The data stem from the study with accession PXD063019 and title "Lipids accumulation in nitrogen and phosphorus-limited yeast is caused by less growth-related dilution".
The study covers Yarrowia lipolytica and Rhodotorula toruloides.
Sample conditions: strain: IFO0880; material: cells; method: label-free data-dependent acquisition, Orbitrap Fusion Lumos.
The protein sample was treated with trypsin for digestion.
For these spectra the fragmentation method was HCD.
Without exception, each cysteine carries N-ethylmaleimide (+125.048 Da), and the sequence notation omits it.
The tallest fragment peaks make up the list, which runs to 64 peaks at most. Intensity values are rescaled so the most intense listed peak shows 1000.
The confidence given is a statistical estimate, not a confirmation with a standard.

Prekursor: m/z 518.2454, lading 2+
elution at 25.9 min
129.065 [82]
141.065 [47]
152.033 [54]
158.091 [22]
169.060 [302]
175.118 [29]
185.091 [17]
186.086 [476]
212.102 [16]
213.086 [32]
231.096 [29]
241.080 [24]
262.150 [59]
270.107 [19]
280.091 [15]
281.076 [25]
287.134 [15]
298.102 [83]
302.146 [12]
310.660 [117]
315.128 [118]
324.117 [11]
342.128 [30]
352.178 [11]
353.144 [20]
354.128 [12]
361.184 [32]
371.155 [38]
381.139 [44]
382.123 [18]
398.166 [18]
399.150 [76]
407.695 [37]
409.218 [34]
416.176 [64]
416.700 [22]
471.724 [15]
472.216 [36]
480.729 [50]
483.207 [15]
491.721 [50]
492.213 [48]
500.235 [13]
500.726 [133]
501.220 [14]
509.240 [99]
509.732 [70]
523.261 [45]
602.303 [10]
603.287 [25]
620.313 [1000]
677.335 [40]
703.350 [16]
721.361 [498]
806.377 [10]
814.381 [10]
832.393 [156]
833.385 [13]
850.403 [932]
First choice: GQETPNFSR, 99%
Mass error: -1.8 ppm
Matched intensity: 83%
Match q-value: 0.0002
Measured neutral mass: 1034.476 Da
Order taken from the database: G1-Q2
Peak labels:
129.065 [82] <?>
141.065 [47] <?>
152.033 [54] <?>
158.091 [22] <a2>
169.060 [302] <b2-NH3>
175.118 [29] <y1>
185.091 [17] <?>
186.086 [476] <b2>
212.102 [16] <PN internal>
213.086 [32] <ET-H2O internal>
231.096 [29] <ET internal>
241.080 [24] <?>
262.150 [59] <y2>
270.107 [19] <?>
280.091 [15] <?>
281.076 [25] <?>
287.134 [15] <a3>
298.102 [83] <b3-NH3>
302.146 [12] <y5-NH3^2>
310.660 [117] <y5^2>
315.128 [118] <b3>
324.117 [11] <?>
342.128 [30] <?>
352.178 [11] <y6-H2O^2>
353.144 [20] <?>
354.128 [12] <?>
361.184 [32] <y6^2>
371.155 [38] <?>
381.139 [44] <?>
382.123 [18] <?>
398.166 [18] <b4-H2O>
399.150 [76] <b4-NH3>
407.695 [37] <?>
409.218 [34] <y3>
416.176 [64] <b4>
416.700 [22] <y7-H2O^2>
471.724 [15] <?>
472.216 [36] <?>
480.729 [50] <y8-H2O^2>
483.207 [15] <?>
491.721 [50] <?>
492.213 [48] <?>
500.235 [13] <?>
500.726 [133] <?>
501.220 [14] <?>
509.240 [99] <p-H2O^2>
509.732 [70] <p-NH3^2>
523.261 [45] <y4>
602.303 [10] <y5-H2O>
603.287 [25] <y5-NH3>
620.313 [1000] <y5>
677.335 [40] <?>
703.350 [16] <y6-H2O>
721.361 [498] <y6>
806.377 [10] <?>
814.381 [10] <?>
832.393 [156] <y7-H2O>
833.385 [13] <?>
850.403 [932] <y7>